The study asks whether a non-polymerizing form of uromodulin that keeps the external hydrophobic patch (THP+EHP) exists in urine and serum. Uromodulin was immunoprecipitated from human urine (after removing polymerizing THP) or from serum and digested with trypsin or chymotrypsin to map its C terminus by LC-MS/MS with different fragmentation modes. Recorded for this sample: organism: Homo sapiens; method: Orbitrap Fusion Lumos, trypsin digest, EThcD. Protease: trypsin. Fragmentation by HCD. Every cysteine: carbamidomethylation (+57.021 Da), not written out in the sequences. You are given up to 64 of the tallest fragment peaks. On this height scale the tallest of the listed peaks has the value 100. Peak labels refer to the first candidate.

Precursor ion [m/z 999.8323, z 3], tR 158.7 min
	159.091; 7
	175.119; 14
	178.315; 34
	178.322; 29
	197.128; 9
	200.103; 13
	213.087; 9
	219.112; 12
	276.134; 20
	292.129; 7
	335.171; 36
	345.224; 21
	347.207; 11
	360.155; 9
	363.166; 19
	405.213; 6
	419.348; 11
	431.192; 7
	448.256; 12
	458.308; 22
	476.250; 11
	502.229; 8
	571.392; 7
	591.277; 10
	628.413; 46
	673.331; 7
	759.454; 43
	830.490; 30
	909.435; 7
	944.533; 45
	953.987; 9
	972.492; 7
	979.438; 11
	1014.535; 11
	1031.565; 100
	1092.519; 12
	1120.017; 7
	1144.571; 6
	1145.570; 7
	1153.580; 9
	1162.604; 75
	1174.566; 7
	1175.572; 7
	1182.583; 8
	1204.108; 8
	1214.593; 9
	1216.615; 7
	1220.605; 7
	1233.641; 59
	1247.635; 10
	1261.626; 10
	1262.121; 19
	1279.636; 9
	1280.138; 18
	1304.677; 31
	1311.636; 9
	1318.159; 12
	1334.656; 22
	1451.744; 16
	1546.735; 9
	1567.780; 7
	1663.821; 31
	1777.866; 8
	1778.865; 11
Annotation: 175.119 [y1]; 200.103 [b3]; 213.087 [internal-PD]; 219.112 [internal-FA]; 292.129 [internal-AGY]; 335.171 [a4]; 345.224 [y3]; 360.155 [internal-PDF]; 363.166 [b4]; 405.213 [internal-AGYL]; 431.192 [internal-PDFA]; 448.256 [a5]; 458.308 [y4]; 476.250 [b5]; 502.229 [internal-PDFAA]; 571.392 [y5]; 591.277 [b6]; 628.413 [y6]; 759.454 [y7]; 830.490 [y8]; 909.435 [b18-18^2]; 944.533 [y9]; 979.438 [b10]; 1014.535 [y10-17]; 1031.565 [y10]; 1092.519 [b11]; 1120.017 [b22^2]; 1144.571 [y22-18^2]; 1145.570 [y11-17]; 1153.580 [y22^2]; 1162.604 [y11]; 1204.108 [y23^2]; 1216.615 [y12-17]; 1220.605 [b12]; 1233.641 [y12]; 1261.626 [y24^2]; 1262.121 [y24^2 M+1]; 1304.677 [y13]; 1318.159 [y25^2]; 1334.656 [b13]; 1451.744 [y14]; 1546.735 [b15]; 1663.821 [y16]; 1777.866 [y17]; 1778.865 [y17 M+1]
Peptide candidates:
- AAGYLDTGTELKNPDFAAMSNAMGILGIR: 0.99
Mods: none; Monoisotopic mass: 2996.4736 Da; Stretches of unproven order: A1-G3, G8-E10, P14-D15, G27-I28